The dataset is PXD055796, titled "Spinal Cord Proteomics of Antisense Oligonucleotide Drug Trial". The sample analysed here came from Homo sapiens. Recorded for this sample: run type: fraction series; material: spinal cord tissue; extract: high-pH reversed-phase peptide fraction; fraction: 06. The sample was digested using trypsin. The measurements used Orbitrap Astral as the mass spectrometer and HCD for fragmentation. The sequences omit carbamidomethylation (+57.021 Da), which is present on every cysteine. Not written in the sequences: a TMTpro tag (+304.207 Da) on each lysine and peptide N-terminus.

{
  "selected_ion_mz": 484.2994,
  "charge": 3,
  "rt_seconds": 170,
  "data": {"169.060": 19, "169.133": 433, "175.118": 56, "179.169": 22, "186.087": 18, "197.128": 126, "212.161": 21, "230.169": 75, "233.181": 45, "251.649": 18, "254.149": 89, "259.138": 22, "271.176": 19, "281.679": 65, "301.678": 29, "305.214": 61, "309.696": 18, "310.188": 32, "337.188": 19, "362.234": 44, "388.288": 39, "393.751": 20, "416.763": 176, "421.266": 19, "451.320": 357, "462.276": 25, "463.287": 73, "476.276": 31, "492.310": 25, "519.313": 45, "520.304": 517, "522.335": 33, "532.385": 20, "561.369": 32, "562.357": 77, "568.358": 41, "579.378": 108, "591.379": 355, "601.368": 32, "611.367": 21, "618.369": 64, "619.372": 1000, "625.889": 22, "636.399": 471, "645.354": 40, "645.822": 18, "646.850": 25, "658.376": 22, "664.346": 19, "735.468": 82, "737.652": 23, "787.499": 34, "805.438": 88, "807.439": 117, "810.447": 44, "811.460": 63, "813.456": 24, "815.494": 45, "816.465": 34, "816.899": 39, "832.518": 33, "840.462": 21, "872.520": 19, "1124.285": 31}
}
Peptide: GTGVPVGQK
Confidence: high
Formula: C52[13C]14H113N13[15N]4O18 | Mass error: -2.5 ppm | Share of listed intensity explained: 76% | Backbone bonds with an ion: 8 of 8 | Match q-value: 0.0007 | From protein: Neurotrimin (NTM, Q9P121) | Protein positions: 230-238 | Protein's organism: Homo sapiens | Residues the ladder does not order: none
Marked peaks: b4 = 619.372; b3 = 520.304; y3 = 636.399; internal VP-CO = 169.133; y1 = 451.320; a4 = 591.379; y5++ = 416.763; internal VP = 197.128; y2 = 579.378; internal GVP = 254.149; y4 = 735.468; y2-NH3 = 562.357; b2 = 463.287; y2-NH3++ = 281.679; intact tag = 305.214; b6 = 815.494; b1 = 362.234; a6 = 787.499; y5 = 832.518; y2-H2O = 561.369; y3-NH3++ = 310.188; b4-H2O = 601.368; a3 = 492.310; b7 = 872.520; internal GQ = 186.087